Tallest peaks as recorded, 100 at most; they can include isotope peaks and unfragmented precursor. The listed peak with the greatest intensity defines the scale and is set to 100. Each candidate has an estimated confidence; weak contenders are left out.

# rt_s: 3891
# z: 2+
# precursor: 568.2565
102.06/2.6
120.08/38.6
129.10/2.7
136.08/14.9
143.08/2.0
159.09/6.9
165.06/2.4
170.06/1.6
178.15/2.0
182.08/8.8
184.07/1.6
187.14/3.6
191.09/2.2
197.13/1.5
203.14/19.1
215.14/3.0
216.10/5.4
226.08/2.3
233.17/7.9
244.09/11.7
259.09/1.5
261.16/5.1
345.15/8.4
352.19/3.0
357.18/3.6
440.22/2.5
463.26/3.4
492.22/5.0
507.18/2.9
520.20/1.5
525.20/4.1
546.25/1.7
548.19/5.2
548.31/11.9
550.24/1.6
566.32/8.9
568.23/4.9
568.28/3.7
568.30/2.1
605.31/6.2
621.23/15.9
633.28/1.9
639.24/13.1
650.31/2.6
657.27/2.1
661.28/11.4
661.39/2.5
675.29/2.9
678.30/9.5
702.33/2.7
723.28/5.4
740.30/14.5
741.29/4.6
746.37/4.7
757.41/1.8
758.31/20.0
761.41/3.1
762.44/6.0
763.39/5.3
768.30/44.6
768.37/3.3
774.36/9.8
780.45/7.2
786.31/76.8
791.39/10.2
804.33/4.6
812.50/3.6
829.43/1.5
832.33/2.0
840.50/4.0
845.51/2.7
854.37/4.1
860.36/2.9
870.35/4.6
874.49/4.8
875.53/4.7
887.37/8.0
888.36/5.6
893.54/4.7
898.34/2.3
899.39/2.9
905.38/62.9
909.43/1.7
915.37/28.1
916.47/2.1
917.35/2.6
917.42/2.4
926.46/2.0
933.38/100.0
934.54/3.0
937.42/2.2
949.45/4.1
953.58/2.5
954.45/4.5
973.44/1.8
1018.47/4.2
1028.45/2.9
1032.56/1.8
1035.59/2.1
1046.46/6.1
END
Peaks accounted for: 203.14 y2 +LA | 259.09 b2 +EE | 525.20 b4 +EH | 639.24 b5 +N | 786.31 b6 +F | 933.38 b7 +F | 1046.46 b8 +L | 507.18 b4-H2O | 621.23 b5-H2O | 768.30 b6-H2O | 915.37 b7-H2O | 1028.45 b8-H2O | 102.06 a1 | 758.31 a6 | 905.38 a7 | 1018.47 a8 | 233.17 internal-FL-CO | 261.16 internal-FL | 546.25 internal-HNFF | 120.08 imm. F
Proposed peptide: EEEHNFFLA (confidence 0.99)
Elemental formula: C52H70N12O17; Precursor mass error: +0.2 ppm; Explained intensity: 57%; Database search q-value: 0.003; Source protein: Nibrin (NBN, O60934); Location: 257-265; Species: Homo sapiens; Observed mass: 1134.498 Da; Stretches of unproven order: E3-H4

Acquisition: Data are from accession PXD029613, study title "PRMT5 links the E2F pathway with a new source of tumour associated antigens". The biological material was derived from Homo sapiens. Recorded for this sample: strain: HCT116; material: colon cancer cells. Enzyme: none (no digestion step). The measurements were made on Orbitrap Fusion Lumos.